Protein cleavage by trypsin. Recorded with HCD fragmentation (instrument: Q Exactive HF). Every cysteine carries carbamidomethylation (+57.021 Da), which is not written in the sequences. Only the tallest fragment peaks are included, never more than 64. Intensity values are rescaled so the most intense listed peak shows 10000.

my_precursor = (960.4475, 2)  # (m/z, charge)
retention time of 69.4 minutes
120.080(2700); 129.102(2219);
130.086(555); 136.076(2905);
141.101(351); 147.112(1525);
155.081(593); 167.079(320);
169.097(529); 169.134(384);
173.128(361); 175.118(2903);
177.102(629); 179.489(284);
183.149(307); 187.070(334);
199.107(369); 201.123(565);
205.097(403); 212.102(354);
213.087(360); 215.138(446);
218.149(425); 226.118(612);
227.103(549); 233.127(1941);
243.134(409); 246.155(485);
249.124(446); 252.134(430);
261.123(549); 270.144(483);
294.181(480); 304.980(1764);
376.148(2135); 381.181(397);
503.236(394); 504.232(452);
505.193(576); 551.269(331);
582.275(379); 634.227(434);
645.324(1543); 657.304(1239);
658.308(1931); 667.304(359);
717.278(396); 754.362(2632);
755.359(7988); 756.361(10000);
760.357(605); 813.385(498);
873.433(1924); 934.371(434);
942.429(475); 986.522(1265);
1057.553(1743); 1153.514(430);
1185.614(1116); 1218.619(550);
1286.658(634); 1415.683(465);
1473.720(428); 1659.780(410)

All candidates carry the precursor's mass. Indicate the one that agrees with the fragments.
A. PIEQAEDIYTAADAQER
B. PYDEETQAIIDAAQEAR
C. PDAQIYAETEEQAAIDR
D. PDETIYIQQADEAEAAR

(B)

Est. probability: 99%
Ions assigned: 175.118 is y1 | 246.155 is y2 | 645.324 is y6 | 760.357 is y7 | 873.433 is y8 | 986.522 is y9 | 1057.553 is y10 | 1185.614 is y11 | 1286.658 is y12 | 1415.683 is y13 | 1659.780 is y15 | 261.123 is b2 | 376.148 is b3 | 505.193 is b4 | 634.227 is b5 | 934.371 is b8 | 717.278 is b6-H2O | 233.127 is a2 | 136.076 is immonium Y